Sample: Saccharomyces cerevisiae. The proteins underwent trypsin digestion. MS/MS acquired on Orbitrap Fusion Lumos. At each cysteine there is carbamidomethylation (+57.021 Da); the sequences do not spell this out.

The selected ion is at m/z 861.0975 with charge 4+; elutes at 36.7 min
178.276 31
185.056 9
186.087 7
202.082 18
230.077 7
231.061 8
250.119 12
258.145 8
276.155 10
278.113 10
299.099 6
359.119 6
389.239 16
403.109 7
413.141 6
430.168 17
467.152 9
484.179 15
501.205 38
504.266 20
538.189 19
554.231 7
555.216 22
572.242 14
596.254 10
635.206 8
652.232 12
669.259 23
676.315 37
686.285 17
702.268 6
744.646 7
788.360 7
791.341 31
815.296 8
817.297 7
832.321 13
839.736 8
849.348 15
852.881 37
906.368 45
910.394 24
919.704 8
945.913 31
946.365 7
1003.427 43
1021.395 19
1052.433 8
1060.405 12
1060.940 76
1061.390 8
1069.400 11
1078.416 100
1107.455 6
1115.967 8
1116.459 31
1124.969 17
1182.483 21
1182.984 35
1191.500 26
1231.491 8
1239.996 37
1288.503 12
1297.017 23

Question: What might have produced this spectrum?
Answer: {"NSNNAANYNDDQDDADERDLLGDDDGDDLEK": "very strong, 99%"}

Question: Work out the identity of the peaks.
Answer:
b(2)-NH3	185.06
internal-NA	186.09
b(2)	202.08
internal-ND	230.08
internal-DD	231.06
internal-NY-CO	250.12
y(2)-H2O	258.15
y(2)	276.16
internal-NY	278.11
b(3)-NH3	299.10
internal-DDQ	359.12
y(3)	389.24
internal-GDDD	403.11
b(4)-NH3	413.14
b(4)	430.17
b(5)-NH3	484.18
b(5)	501.21
y(4)	504.27
b(6)-H2O	554.23
b(6)-NH3	555.22
b(6)	572.24
y(11) 2+	596.25
b(7)-NH3	669.26
y(6)	676.32
b(7)	686.29
y(14) 2+	788.36
y(7)	791.34
b(8)-NH3	832.32
b(8)	849.35
y(15) 2+	852.88
y(8)	906.37
y(16) 2+	910.39
y(17) 2+	945.91
b(9)-NH3	946.37
y(18) 2+	1003.43
y(9)	1021.40
y(19)-NH3 2+	1052.43
b(10)-H2O	1060.41
y(19) 2+	1060.94
b(10)-NH3	1061.39
b(19) 2+	1069.40
b(10)	1078.42
y(20)-H2O 2+	1115.97
y(20)-NH3 2+	1116.46
y(20) 2+	1124.97
b(21) 2+	1182.48
b(21) 2+ isotope	1182.98
y(11)	1191.50
y(22)-NH3 2+	1231.49
y(22) 2+	1240.00
y(23)-NH3 2+	1288.50
y(23) 2+	1297.02

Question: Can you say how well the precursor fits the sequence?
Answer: From the calculated m/z, 861.0981, an error of -0.7 ppm follows.

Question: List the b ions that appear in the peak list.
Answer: b2, b4, b5, b6, b7, b8, b10, b19 and b21.

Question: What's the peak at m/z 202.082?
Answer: Assignment for m/z 202.082: b(2), i.e. the first 2 residues (NS), charge 1+.